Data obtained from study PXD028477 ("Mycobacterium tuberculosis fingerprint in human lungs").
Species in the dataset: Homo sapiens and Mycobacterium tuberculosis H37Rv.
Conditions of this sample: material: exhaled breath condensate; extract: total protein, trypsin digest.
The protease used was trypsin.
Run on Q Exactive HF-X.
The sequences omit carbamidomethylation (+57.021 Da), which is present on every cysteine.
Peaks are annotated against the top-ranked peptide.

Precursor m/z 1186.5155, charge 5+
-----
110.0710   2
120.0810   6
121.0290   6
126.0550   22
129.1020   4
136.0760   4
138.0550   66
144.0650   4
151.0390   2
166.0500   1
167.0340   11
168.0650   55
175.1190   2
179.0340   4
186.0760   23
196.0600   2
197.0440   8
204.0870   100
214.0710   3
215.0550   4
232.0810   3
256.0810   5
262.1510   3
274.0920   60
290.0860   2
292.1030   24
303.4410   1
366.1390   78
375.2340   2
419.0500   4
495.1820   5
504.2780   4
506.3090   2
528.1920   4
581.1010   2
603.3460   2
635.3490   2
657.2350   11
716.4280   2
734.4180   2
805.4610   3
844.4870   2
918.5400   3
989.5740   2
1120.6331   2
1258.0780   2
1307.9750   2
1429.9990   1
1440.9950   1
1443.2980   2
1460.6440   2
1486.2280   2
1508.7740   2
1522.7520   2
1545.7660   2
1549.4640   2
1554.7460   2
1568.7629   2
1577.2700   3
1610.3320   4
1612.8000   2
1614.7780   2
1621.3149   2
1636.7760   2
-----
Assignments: y1+ = 175.1190; y2+ = 262.1510; y3+ = 375.2340; y4+ = 504.2780; y5+ = 603.3460; y6+ = 716.4280; y7+ = 844.4870; y9+ = 1120.6331; b5+ = 506.3090; b6+ = 635.3490; b7+ = 734.4180; b8+ = 805.4610; b9+ = 918.5400; b10+ = 989.5740; oxonium HexNAc fragment = 138.0550; oxonium HexNAc fragment = 144.0650; oxonium HexNAc-2H2O = 168.0650; oxonium HexNAc-H2O = 186.0760; oxonium HexNAc = 204.0870; oxonium NeuAc-H2O = 274.0920; oxonium NeuGc-H2O = 290.0860; oxonium NeuAc = 292.1030; oxonium HexHexNAc = 366.1390; oxonium Hex2HexNAc = 528.1920; oxonium HexHexNAcNeuAc = 657.2350; Y0++ = 1508.7740; Y1++ = 1610.3320; immonium H = 110.0710; immonium F = 120.0810; immonium Y = 136.0760
Best hit: VVHAVEVALATFNAESN[+2910.0052]GSYLQLVEISR via the M+2 peak
Posterior probability: 90%
Theoretical neutral mass: 5925.5718 Da | Explained intensity: 81% | Bonds covered: 14 of 27 | From protein: Alpha-2-HS-glycoprotein (AHSG, P12763) | Position in protein: 160-187 | Precursor neutral mass: 5927.541 Da (M+2 peak) | Order not fixed by the main ion series: V1-V5, T11-S19, Y20-L21